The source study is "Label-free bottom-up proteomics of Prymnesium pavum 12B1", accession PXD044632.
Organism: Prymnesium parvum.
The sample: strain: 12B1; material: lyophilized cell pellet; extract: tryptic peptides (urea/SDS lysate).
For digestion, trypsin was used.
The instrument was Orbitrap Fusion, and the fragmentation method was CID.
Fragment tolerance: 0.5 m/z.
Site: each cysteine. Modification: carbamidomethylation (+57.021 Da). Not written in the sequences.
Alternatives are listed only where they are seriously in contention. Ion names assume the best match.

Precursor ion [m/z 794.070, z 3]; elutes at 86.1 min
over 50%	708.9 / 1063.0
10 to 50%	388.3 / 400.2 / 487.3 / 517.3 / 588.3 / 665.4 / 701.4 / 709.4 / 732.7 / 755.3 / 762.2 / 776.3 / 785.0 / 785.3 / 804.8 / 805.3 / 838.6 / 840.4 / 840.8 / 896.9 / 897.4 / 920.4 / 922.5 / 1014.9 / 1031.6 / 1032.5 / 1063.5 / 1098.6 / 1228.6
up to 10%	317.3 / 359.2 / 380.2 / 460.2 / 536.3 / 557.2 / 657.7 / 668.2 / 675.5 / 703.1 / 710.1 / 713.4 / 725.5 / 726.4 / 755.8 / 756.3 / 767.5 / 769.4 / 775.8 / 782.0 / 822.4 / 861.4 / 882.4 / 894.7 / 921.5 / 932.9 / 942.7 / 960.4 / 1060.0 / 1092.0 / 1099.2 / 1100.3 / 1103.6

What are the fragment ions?
y3 (317.3), y4 (388.3), y5 (517.3), y6 (588.3), y7 (701.4), y10 (1031.6), y19^2 (1014.9), y20^2 (1063.0), y20^3 (709.4), y21^2 (1098.6), y21^3 (732.7), b13^2 (675.5), b14^2 (755.3), b16^2 (840.4), b17^2 (896.9), b18^2 (932.9), b22^2 (1103.6)

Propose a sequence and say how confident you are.
LAAPPAEVHTAYQCGLLAEAAAR
Posterior probability: 99%

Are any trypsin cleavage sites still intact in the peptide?
No.

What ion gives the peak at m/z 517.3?
m/z 517.3 is labelled y5, which refers to the last 5 residues (EAAAR), charge 1+.